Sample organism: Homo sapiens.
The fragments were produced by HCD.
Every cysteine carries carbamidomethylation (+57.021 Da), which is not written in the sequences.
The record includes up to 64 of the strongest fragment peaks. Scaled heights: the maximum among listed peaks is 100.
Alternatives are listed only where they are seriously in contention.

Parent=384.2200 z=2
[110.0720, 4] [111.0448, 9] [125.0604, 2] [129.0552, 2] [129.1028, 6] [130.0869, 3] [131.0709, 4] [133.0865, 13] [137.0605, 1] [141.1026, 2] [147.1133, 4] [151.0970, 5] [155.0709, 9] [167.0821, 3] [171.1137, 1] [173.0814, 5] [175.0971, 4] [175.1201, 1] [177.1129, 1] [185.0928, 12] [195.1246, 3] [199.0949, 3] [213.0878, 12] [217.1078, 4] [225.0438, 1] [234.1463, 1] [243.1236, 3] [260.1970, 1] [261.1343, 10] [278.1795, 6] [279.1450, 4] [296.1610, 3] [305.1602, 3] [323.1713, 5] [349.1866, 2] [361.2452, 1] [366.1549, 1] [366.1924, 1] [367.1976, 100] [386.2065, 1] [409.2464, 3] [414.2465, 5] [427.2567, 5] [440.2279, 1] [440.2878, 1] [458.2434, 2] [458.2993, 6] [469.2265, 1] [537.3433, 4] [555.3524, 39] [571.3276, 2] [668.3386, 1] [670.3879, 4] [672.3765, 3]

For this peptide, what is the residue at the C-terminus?
Lysine, symbol K.

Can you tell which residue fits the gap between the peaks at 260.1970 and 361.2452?
A gap of 101.0482 fits threonine (T), residue mass 101.0477.

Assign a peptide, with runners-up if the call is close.
PDPPTLK
P(correct): 0.99

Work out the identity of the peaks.
555.35 (y5), 213.09 (b2), 185.09 (a2), 278.18 (y5^2), 458.30 (y4), 129.10 (y1-18), 147.11 (y1), 537.34 (y5-18), 130.09 (y1-17), 409.25 (internal-PPTL), 296.16 (internal-PPT), 440.29 (y4-18), 260.20 (y2), 361.25 (y3)

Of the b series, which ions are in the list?
b2.